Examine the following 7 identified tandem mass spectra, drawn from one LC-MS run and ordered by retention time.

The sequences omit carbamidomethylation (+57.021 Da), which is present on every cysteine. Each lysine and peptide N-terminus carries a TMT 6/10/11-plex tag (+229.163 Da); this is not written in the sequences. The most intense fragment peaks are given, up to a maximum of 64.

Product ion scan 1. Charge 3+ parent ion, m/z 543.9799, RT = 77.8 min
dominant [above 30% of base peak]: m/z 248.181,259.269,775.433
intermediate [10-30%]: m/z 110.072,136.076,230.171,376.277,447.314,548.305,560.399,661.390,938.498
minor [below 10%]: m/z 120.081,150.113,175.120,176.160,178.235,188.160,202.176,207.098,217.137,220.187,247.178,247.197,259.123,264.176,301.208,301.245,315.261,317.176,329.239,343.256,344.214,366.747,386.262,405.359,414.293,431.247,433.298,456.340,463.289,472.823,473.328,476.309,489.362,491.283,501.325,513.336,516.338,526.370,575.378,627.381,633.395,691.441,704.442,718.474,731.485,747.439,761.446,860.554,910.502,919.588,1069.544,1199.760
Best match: NFGINYMLAK isolated at M+1
Certainty: confident, 99%
Bonds covered: 9 of 9
Species: Bacillus subtilis
Annotation: 376.277 = y1 +K; 447.314 = y2 +A; 560.399 = y3 +L; 691.441 = y4 +M; 344.214 = b1 +N; 491.283 = b2 +F; 548.305 = b3 +G; 661.390 = b4 +I; 775.433 = b5 +N; 938.498 = b6 +Y; 1069.544 = b7 +M; 463.289 = a2; 633.395 = a4; 747.439 = a5; 910.502 = a6; 120.081 = immonium F; 136.076 = immonium Y; 230.171 = intact tag

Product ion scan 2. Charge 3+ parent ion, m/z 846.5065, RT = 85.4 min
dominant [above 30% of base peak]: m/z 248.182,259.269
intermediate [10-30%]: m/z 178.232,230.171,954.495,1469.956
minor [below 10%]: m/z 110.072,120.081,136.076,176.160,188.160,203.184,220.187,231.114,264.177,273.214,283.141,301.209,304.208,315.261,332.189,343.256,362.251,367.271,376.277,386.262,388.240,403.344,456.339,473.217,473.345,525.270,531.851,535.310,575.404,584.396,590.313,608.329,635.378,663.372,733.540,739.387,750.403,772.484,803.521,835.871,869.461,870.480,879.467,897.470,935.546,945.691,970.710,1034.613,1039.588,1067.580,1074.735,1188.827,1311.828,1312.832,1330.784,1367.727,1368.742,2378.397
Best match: ASFQSFGIPGQLEVIKK isolated at M+1
Certainty: confident, 99%
Bonds covered: 12 of 16
Species: Bacillus subtilis
Annotation: 376.277 = y1 +K; 733.540 = y2 +K; 367.271 = y2^2+; 945.691 = y4 +VI; 473.345 = y4^2+; 1074.735 = y5 +E; 1469.956 = y9; 301.209 = b1 +A; 388.240 = b2 +S; 535.310 = b3 +F; 663.372 = b4 +Q; 750.403 = b5 +S; 897.470 = b6 +F; 954.495 = b7 +G; 1067.580 = b8 +I; 879.467 = b6-H2O; 273.214 = a1; 635.378 = a4; 1039.588 = a8; 283.141 = int PGQ; 525.270 = int PGQLE; 120.081 = immonium F; 230.171 = intact tag

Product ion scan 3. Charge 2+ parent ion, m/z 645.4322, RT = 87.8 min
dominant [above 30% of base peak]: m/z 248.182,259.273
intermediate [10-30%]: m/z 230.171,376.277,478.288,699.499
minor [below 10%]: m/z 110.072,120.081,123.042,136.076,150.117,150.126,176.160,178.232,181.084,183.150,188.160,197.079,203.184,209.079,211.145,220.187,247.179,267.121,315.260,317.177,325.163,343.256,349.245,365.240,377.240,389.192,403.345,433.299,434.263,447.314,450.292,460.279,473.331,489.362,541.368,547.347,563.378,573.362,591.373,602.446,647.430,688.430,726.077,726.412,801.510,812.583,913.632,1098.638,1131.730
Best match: FTIPLIK
Certainty: confident, 99%
Precursor mass error: -2.0 ppm
Bonds covered: 6 of 6
Species: Bacillus subtilis
Termini: one end was not made by the enzyme
Annotation: 376.277 = y1 +K; 489.362 = y2 +I; 602.446 = y3 +L; 699.499 = y4 +P; 812.583 = y5 +I; 913.632 = y6 +T; 377.240 = b1 +F; 478.288 = b2 +T; 591.373 = b3 +I; 688.430 = b4 +P; 801.510 = b5 +L; 460.279 = b2-H2O; 573.362 = b3-H2O; 349.245 = a1; 450.292 = a2; 563.378 = a3; 120.081 = immonium F; 230.171 = intact tag

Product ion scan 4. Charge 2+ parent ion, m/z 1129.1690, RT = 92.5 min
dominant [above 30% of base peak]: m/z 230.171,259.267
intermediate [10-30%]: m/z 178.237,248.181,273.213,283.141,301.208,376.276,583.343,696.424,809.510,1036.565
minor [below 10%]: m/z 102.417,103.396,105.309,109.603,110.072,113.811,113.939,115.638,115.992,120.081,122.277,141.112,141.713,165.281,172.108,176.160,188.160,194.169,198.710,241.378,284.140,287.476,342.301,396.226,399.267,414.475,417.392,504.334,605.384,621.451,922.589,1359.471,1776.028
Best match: APGQILLANLPSFSNQK isolated at M+1
Certainty: fairly confident, 90%
Bonds covered: 8 of 16
Species: Bacillus subtilis
Annotation: 376.276 = y1 +K; 504.334 = y2 +Q; 1036.565 = y7; 301.208 = b1 +A; 583.343 = b4 +PGQ; 696.424 = b5 +I; 809.510 = b6 +L; 922.589 = b7 +L; 273.213 = a1; 283.141 = int PGQ; 396.226 = int PGQI; 120.081 = immonium F; 230.171 = intact tag

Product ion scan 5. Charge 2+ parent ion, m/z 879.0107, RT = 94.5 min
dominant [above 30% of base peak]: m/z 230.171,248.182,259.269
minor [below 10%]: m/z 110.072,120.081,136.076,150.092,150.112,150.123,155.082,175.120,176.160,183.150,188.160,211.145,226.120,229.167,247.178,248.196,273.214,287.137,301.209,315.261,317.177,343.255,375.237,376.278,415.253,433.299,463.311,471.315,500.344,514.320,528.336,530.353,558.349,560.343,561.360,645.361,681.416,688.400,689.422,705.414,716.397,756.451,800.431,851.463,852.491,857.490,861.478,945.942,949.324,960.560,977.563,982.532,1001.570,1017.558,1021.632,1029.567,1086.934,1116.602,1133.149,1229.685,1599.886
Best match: IQSFFETLQGK isolated at M+1
Certainty: fairly confident, 85%
Not ruled out: something unlisted, doubtful, 15%
Bonds covered: 8 of 10
Species: Bacillus subtilis
Annotation: 376.278 = y1 +K; 433.299 = y2 +G; 561.360 = y3 +Q; 343.255 = b1 +I; 471.315 = b2 +Q; 558.349 = b3 +S; 705.414 = b4 +F; 852.491 = b5 +F; 688.400 = b4-NH3; 315.261 = a1; 530.353 = a3; 120.081 = immonium F; 230.171 = intact tag

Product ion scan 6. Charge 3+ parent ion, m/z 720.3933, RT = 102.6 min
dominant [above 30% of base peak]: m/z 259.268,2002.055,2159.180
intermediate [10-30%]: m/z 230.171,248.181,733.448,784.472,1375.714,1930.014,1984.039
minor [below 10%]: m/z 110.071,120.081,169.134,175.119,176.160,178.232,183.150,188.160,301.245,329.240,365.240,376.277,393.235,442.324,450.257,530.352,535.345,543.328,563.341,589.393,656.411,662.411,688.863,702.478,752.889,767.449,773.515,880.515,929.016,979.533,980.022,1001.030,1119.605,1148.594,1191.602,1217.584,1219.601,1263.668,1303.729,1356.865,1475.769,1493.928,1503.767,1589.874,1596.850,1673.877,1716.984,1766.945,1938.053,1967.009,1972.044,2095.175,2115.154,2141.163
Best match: YGLVAFASSLDQIGPITR with a sodium ion in place of a proton (+21.982 Da) (unlocalised)
Certainty: fairly confident, 90%
Species: Bacillus subtilis
Annotation: 175.119 = y1 +R; 543.328 = y5; 656.411 = y6 +I; 784.472 = y7 +Q; 1596.850 = y15; 1766.945 = y17 +GL; 393.235 = b1 +Y; 450.257 = b2 +G; 563.341 = b3 +L; 662.411 = b4 +V; 733.448 = b5 +A; 880.515 = b6 +F; 1375.714 = b11; 1503.767 = b12 +Q; 1673.877 = b14 +IG; 767.449 = y7-NH3; 1191.602 = y11-NH3; 365.240 = a1; 535.345 = a3; 1475.769 = a12; 2159.180 = prec; 120.081 = immonium F; 230.171 = intact tag

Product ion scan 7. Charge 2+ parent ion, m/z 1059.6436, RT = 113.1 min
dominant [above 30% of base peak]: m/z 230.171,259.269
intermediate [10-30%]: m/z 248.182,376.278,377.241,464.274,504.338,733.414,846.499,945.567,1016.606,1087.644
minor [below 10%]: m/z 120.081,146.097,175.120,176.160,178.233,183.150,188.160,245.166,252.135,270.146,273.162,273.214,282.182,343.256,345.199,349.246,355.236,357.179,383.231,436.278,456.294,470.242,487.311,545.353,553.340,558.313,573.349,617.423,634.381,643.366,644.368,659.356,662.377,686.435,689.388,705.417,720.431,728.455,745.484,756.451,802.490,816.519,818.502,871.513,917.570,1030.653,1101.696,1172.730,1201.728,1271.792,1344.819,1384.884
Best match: FSPTAIVAAITAQIQK isolated at M+1
Certainty: confident, 99%
Bonds covered: 14 of 15
Species: Bacillus subtilis
Annotation: 376.278 = y1 +K; 504.338 = y2 +Q; 617.423 = y3 +I; 745.484 = y4 +Q; 816.519 = y5 +A; 917.570 = y6 +T; 1030.653 = y7 +I; 1101.696 = y8 +A; 1172.730 = y9 +A; 1271.792 = y10 +V; 1384.884 = y11 +I; 377.241 = b1 +F; 464.274 = b2 +S; 662.377 = b4 +PT; 733.414 = b5 +A; 846.499 = b6 +I; 945.567 = b7 +V; 1016.606 = b8 +A; 1087.644 = b9 +A; 487.311 = y2-NH3; 818.502 = y14-H2O^2+; 644.368 = b4-H2O; 349.246 = a1; 436.278 = a2; 634.381 = a4; 705.417 = a5; 252.135 = int PTA-H2O; 270.146 = int PTA; 355.236 = int AIVA; 357.179 = int SPTA; 383.231 = int PTAI; 553.340 = int PTAIVA; 120.081 = immonium F; 230.171 = intact tag

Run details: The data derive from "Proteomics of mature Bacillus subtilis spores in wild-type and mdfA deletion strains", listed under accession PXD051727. Source organism: Bacillus subtilis PY79. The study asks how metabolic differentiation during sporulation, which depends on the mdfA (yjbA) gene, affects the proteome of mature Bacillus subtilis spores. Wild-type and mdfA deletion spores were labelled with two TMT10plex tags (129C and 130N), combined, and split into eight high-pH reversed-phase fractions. The sample: strain: PY79; material: mature spores; extract: high pH reversed-phase peptide fraction; fraction: 8. The proteins had been digested by trypsin. Run on Orbitrap Fusion.